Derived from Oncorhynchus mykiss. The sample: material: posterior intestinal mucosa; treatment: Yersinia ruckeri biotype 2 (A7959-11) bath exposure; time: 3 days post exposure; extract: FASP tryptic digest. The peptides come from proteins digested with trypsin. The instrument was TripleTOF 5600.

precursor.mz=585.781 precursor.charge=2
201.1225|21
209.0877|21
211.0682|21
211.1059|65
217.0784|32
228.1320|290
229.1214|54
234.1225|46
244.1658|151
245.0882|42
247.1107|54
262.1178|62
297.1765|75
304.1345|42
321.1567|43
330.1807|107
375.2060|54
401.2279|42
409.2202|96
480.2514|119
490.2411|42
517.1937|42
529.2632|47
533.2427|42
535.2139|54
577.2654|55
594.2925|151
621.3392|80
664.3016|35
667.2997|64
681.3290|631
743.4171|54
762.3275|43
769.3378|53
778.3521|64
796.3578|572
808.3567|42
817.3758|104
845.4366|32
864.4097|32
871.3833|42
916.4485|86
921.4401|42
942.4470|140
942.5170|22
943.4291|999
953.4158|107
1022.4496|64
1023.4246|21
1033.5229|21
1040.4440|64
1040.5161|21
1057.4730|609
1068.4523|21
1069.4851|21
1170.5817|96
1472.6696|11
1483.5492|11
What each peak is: 943.4291 (y8+), 681.3290 (y6+), 1057.4730 (y9+), 796.3578 (y7+), 228.1320 (b2+), 594.2925 (y5+), 480.2514 (y4+), 409.2202 (y3+), 211.1059 (b2-NH3+), 778.3521 (y7-H2O+), 1040.4440 (y9-NH3+), 262.1178 (internal NF), 577.2654 (b5+), 375.2060 (b3+), 234.1225 (internal NF-CO), 321.1567 (y2-NH3+), 762.3275 (b7+), 664.3016 (y6-NH3+)
Matches:
  INFDSNAAYR (99%)
Mods: none | Chemical formula: C51H75N15O17 | Monoisotopic mass: 1169.5465 Da | Intensity explained: 66% | Observed mass: 1169.547 Da | Stretches of unproven order: A8-R10